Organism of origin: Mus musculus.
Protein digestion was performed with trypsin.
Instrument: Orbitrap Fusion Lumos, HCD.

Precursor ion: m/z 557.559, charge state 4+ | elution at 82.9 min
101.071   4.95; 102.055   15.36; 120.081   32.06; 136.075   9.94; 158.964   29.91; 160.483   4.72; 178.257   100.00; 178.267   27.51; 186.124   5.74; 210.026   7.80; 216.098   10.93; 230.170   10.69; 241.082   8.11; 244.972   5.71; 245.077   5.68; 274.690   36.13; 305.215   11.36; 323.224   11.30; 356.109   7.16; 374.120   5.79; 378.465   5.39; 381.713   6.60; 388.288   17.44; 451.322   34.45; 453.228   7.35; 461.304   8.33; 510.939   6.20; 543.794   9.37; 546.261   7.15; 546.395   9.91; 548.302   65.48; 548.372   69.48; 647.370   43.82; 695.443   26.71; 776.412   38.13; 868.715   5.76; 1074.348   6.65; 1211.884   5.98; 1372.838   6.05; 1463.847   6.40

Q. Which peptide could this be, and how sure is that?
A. [+304.2071]-AGDVEEDASQLIFPK[+304.2071]
Probability: 99%

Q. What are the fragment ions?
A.
y1 451.322
y2 548.372
y2 2+ 274.690
y3 695.443
b3 548.302
b4 647.370
b5 776.412
internal SQ 216.098
internal ED 245.077
internal EED-H2O 356.109
internal EED 374.120
immonium Q 101.071
immonium E 102.055
immonium F 120.081
whole tag 305.215

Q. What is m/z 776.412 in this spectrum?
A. m/z 776.412 is due to b5, that is, the first 5 residues (AGDVE), charge 1+.

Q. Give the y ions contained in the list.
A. y1, y2 and y3.

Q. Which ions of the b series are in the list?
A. b3, b4 and b5.